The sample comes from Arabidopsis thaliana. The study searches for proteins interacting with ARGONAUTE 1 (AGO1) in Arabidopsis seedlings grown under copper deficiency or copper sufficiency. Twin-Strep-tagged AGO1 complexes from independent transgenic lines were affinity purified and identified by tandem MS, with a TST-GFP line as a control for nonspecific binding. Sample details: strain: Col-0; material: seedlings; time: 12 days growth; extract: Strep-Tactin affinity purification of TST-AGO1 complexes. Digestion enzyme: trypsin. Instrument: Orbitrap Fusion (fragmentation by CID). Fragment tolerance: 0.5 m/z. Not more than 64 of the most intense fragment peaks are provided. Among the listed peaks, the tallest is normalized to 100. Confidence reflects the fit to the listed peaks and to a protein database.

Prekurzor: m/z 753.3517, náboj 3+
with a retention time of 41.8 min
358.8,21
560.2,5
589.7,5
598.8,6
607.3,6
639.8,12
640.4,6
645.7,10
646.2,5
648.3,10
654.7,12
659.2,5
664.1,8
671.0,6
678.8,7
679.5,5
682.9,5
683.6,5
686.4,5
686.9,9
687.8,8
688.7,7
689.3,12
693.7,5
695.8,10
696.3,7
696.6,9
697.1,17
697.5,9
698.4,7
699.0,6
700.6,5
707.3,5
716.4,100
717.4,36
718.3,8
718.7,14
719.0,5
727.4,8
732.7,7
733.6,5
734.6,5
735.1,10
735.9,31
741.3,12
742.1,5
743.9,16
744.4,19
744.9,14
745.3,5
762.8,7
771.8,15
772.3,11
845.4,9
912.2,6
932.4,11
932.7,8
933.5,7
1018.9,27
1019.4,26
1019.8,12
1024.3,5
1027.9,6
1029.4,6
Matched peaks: y7 at 716.4, y7²⁺ at 358.8, y8 at 845.4, y9 at 932.4, b11²⁺ at 607.3, b12²⁺ at 664.1, b13²⁺ at 707.3, b14²⁺ at 771.8, b12-H2O²⁺ at 654.7, y7 13C at 717.4
Best hit: GM[Oxidation]FDDTRSSISISEPGSQTAR (prob. 90%)
Modifications: oxidation on M2 | Elemental formula: C91H148N28O37S | Calculated monoisotopic mass: 2257.0281 Da | Matched intensity: 31% | Bond coverage: 4 of 20 | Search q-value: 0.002